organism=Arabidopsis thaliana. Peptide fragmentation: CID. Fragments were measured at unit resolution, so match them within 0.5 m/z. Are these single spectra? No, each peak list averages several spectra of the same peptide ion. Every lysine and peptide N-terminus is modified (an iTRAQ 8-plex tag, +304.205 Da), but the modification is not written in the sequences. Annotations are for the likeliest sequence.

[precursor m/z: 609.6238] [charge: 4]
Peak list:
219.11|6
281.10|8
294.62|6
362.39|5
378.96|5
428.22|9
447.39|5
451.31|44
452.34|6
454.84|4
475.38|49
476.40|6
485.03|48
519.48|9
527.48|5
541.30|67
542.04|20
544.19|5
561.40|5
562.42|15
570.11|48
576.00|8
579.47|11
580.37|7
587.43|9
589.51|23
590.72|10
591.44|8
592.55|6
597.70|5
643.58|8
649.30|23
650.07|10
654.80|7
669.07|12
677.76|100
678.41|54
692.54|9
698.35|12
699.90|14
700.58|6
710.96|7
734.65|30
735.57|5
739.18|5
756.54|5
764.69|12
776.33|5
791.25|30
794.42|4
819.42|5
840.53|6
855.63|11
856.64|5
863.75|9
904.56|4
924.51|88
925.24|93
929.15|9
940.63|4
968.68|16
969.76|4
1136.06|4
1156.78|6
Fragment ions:
451.31 y1 +K
579.47 y2 +Q
692.54 y3 +L
454.84 y5++ +SE
519.48 y6++ +E
576.00 y7++ +L
649.30 y8++ +F
677.76 y9++ +G
734.65 y10++ +L
791.25 y11++ +I
840.53 y12++ +V
924.51 y14++ +PA
362.39 b1 +G
475.38 b2 +L
756.54 b5 +IPA
855.63 b6 +V
968.68 b7 +I
485.03 b7++
541.30 b8++ +L
570.11 b9++ +G
643.58 b10++ +F
699.90 b11++ +L
764.69 b12++ +E
929.15 b15++ +SEL
562.42 y2-NH3
669.07 y9-H2O++
863.75 b14-H2O++
447.39 a2
452.34 y1 isotope
476.40 b2 isotope
856.64 b6 isotope
969.76 b7 isotope
Best candidate: GLIPAVILGFLESELQK - secure, 99%
Chemical formula: C100[13C]14H191N25[15N]2O30
Calculated monoisotopic mass: 2434.4661 Da
Share of listed intensity explained: 66%
Cleavages seen: 14 of 16
Protein: Patatin-like protein 2 (PLP2, O48723)
Residues: 31-47
Residues whose order the peaks leave open: P4-A5, S13-E14